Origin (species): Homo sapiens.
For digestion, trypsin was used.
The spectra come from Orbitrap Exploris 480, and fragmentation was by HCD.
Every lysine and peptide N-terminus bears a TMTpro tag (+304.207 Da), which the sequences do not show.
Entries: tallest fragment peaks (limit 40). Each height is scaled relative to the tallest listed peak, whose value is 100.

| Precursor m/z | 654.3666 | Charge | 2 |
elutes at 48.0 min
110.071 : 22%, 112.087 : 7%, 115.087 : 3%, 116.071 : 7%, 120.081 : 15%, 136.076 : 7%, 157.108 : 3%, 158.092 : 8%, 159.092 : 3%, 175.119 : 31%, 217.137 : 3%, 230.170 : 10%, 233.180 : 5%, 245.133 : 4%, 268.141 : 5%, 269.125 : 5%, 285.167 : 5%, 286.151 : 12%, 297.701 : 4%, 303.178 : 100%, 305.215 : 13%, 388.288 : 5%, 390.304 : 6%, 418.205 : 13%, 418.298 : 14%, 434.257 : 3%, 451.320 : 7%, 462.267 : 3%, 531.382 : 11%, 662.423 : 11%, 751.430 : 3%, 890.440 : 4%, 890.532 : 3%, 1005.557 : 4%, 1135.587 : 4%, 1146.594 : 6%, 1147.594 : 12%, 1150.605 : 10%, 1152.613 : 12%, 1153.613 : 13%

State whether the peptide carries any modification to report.
Negative.

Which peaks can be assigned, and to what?
112.087: immonium R-NH3
157.108: y1-H2O
158.092: y1-NH3
175.119: y1
217.137: int(LM-CO)
245.133: int(LM)
285.167: y2-H2O
286.151: y2-NH3
303.178: y2
305.215: tag ion
390.304: a1
418.205: y3
418.298: b1
531.382: b2
662.423: b3
890.440: y7
890.532: b5
1005.557: b6

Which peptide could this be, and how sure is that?
LLMLDDQR
Confidence in the match: 99%

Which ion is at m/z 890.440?
m/z 890.440 is identified as y7, representing the last 7 residues (LMLDDQR), charge 1+.

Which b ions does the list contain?
b1, b2, b3, b5 and b6.

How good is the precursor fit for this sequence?
The computed m/z is 654.3693; the error is therefore -4.1 ppm.